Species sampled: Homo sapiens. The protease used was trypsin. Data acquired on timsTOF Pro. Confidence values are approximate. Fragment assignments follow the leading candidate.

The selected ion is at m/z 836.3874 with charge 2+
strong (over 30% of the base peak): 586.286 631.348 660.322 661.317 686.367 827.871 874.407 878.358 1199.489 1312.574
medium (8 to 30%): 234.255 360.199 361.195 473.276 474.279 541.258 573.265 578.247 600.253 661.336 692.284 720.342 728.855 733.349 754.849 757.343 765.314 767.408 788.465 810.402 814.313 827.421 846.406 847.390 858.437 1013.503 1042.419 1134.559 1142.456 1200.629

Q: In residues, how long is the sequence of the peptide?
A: 13 residues in total.

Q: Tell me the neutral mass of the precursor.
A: With 1.00728 as the proton mass, (m/z − 1.00728) × 2 = 1670.760 Da.

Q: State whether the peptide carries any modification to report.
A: Yes, the peptide has propionamide on C11.

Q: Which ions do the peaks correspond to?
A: y5 (692.284), y6 +W (878.358), y8 +TY (1142.456), y9 +G (1199.489), y9(2+) (600.253), y10 +L (1312.574), y12(2+) +PV (754.849), b3 +YPV (360.199), b4 +L (473.276), b6 +GT (631.348), p-NH3(2+) (827.871)

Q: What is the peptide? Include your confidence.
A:
1. YPVLGTYWDNC[Propionamide]NR (high, 99%)

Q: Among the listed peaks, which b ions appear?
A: b3, b4 and b6.

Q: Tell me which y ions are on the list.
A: y5, y6, y8, y9, y10 and y12.

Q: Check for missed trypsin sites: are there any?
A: There are none.